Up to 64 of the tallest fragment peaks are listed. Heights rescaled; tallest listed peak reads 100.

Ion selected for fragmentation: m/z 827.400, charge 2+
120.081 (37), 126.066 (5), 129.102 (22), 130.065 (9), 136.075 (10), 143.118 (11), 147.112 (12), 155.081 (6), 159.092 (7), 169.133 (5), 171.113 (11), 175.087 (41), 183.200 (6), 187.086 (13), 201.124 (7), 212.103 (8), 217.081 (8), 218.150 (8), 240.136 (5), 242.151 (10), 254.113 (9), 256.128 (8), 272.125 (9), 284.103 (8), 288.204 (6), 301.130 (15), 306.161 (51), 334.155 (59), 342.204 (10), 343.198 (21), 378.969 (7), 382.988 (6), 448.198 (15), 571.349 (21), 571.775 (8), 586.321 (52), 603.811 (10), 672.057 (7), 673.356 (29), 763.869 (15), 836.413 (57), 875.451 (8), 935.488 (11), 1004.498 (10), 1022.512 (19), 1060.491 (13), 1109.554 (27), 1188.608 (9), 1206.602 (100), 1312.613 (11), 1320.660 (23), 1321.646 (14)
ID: FWNPSSVYSPAAEAK [99%]
Modifications: none
Calculated mass: 1652.7835 Da
Precursor neutral mass: 1652.785 Da
Matched peaks: imm(F) (120.081) | y1-18 (129.102) | imm(Y) (136.075) | y1 (147.112) | imm(W) (159.092) | y2-17 (201.124) | NP internal (212.103) | y2 (218.150) | PAA internal (240.136) | PSS-18 internal (254.113) | SPA internal (256.128) | PSS internal (272.125) | WN internal (301.130) | a2 (306.161) | b2 (334.155) | b3 (448.198) | y6 (586.321) | y12^2 (603.811) | y7 (673.356) | y8 (836.413) | y9 (935.488) | y10-18 (1004.498) | y10 (1022.512) | y11 (1109.554) | y12-18 (1188.608) | y12 (1206.602) | y13 (1320.660)

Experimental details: The study covers Anaerostipes caccae and Pseudoramibacter alactolyticus. The sample: material: cells; time: mid-exponential phase. Digestion was done with trypsin. Instrument: Q Exactive, HCD.